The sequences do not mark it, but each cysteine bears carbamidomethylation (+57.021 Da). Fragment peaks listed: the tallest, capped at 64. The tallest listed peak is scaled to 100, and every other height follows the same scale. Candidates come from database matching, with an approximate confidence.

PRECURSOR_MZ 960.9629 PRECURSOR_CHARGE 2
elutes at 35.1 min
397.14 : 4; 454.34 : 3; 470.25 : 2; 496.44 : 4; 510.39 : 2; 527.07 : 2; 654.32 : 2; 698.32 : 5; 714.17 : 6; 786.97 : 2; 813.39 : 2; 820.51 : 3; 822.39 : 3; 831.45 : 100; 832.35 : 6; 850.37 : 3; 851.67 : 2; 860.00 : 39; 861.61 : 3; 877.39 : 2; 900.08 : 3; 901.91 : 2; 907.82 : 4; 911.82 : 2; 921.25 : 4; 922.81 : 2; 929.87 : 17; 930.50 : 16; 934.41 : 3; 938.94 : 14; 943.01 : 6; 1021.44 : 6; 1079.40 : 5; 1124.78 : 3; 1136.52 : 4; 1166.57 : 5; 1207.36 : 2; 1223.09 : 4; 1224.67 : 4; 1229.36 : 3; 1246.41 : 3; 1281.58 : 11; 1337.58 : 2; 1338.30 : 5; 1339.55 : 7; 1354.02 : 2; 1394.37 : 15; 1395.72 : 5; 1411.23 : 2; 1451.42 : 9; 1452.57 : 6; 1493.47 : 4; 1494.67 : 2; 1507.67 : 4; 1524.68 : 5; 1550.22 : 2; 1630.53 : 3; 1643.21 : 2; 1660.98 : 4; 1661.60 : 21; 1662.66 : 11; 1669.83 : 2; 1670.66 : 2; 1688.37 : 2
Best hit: DLKLNNVM[Oxidation]LNS[Phospho]EGHIK (prob. 0.90)
Mods: oxidation on M8 and phosphorylation on S11
Molecular formula: C78H134N23O29PS
Precursor error: -3.3 ppm
Matched intensity: 41%
Cleavages seen: 7 of 15
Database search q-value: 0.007
Residues the ladder does not order: D1-L4, V7-S11, I15-K16
Peak annotations: 397.14 -> y3 | 454.34 -> y4 | 1337.58 -> y11 | 1451.42 -> y12 | 470.25 -> b4 | 698.32 -> b6 | 1338.30 -> b11 | 1524.68 -> b13 | 1661.60 -> b14 | 831.45 -> b14 2+ | 1507.67 -> b13-NH3 | 1452.57 -> y12 isotope | 1662.66 -> b14 isotope

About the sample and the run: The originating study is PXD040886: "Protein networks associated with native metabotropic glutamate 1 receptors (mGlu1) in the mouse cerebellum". The sample comes from Mus musculus. The study identifies proteins associated with native metabotropic glutamate receptor 1 (mGlu1) in mouse cerebellum by co-immunoprecipitation with anti-mGlu1α antibodies followed by LC-MS/MS. Immunoprecipitations from wild-type cerebellum were compared with those from Grm1 knockout cerebellum, which served as controls for nonspecific binding, using two antibodies (rabbit and guinea pig). Cleavage enzyme: trypsin. The measurements used LTQ Orbitrap as the mass spectrometer and CID for fragmentation. Low-resolution MS/MS; allow 0.5 m/z on fragment masses.